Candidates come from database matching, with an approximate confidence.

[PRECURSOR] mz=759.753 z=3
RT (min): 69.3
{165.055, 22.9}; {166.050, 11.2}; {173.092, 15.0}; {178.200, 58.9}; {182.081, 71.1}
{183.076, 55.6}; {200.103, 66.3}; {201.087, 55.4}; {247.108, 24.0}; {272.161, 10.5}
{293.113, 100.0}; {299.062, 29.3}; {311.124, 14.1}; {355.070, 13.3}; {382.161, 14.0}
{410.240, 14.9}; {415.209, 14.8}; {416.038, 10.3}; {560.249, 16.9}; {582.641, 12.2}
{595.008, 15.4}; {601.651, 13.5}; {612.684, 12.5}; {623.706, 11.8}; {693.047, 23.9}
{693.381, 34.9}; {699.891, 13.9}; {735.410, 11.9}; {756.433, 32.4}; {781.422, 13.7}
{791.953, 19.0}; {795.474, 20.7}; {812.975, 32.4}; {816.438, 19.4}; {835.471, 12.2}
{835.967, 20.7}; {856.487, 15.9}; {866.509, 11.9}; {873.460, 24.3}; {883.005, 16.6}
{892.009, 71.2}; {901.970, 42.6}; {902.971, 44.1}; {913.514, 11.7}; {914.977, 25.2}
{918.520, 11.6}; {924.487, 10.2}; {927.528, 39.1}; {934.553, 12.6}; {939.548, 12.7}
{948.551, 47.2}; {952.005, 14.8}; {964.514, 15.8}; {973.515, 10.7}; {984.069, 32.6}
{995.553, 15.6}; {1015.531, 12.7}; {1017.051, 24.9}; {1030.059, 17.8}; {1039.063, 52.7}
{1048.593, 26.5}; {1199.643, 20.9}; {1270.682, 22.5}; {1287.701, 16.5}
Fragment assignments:
182.081	y1
311.124	y2
382.161	y3
410.240	b4
795.474	b8
866.509	b9
995.553	b10
1199.643	b12
1270.682	b13
699.891	b14^2
756.433	b15^2
812.975	b16^2
856.487	b17^2
892.009	b18^2
948.551	b19^2
984.069	b20^2
1048.593	b21^2
293.113	y2-H2O
883.005	b18-H2O^2
939.548	b19-H2O^2
272.161	internal ISA
Top candidate: APLQGSKIAEGFAKIISAIAEY (0.99)
Modifications: none
Explained intensity: 38%
Backbone bonds with an ion: 14 of 21
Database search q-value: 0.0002
Source protein: Uncharacterized protein (LOC112291799, A0A2K1JIX3)
Residues: 57-78
Measured neutral mass: 2276.237 Da

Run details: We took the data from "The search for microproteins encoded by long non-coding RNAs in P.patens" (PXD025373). The origin of the sample is Physcomitrium patens. The sample: material: gametophore; extract: endogenous peptides. No enzymatic digestion preceded the measurement of these peptides. MS instrument: Q Exactive HF | fragmentation: HCD.